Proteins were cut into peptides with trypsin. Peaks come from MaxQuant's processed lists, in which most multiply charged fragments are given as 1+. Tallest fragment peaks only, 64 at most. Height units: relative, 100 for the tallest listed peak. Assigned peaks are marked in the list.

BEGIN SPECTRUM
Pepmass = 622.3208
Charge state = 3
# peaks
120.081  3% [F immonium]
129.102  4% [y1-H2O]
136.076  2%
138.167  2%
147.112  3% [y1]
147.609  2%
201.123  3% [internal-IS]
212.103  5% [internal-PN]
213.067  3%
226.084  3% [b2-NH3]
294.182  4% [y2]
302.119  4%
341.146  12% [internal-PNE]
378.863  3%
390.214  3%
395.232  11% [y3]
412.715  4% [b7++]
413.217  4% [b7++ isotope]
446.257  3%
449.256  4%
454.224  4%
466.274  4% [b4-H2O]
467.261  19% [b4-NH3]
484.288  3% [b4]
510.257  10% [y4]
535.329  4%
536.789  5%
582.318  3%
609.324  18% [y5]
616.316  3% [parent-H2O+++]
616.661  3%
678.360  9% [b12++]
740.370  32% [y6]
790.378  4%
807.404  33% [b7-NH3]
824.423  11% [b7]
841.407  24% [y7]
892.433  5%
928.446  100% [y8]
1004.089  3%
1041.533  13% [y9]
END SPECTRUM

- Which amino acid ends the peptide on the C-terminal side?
  Residue: lysine (K).

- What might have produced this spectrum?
  #1 QNKLPNEISTMVDTFK: 0.99

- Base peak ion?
  At m/z 928.446 the ion is y8, which denotes the last 8 residues (STMVDTFK), charge 1+.

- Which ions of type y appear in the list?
  y1, y2, y3, y4, y5, y6, y7, y8 and y9.

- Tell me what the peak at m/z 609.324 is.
  The peak at m/z 609.324 comes from y5, that is, the last 5 residues (VDTFK), charge 1+.